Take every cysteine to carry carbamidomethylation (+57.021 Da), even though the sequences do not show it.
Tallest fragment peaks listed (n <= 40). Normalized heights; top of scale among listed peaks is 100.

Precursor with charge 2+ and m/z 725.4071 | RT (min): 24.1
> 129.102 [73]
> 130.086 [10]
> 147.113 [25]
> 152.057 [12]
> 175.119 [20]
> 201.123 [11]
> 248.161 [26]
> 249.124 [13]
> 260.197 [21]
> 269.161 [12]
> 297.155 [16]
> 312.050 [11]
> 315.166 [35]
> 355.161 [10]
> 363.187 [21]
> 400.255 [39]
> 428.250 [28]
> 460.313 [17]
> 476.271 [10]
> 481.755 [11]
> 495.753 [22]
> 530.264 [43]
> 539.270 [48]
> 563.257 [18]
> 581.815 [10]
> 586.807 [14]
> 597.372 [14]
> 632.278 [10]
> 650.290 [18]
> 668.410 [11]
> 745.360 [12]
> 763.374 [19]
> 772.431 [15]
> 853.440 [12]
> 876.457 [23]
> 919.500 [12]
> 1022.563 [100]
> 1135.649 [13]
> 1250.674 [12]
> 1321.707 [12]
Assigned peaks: 129.10 is y1-H2O+ | 130.09 is y1-NH3+ | 147.11 is y1+ | 201.12 is internal SI | 260.20 is y2+ | 297.16 is b3-H2O+ | 315.17 is b3+ | 355.16 is internal PEQ | 400.26 is a4+ | 428.25 is b4+ | 460.31 is y4+ | 495.75 is b9++ | 530.26 is b10-H2O++ | 539.27 is b10++ | 563.26 is internal PEQAH | 586.81 is b11-H2O++ | 597.37 is y5+ | 650.29 is internal PEQAHS | 668.41 is y6+ | 853.44 is b8+ | 1022.56 is y9+ | 1135.65 is y10+ | 1250.67 is y11+ | 1321.71 is y12+
Best hit: KADLPEQAHSIIK
Estimated probability: 0.99
Theoretical neutral mass: 1448.7987 Da
Share of listed intensity explained: 72%
Cleavages seen: 10 of 12
Order taken from the database: P5-Q7

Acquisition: Sample from Homo sapiens. Proteins were proteolysed with trypsin. Ion dissociation was performed by HCD.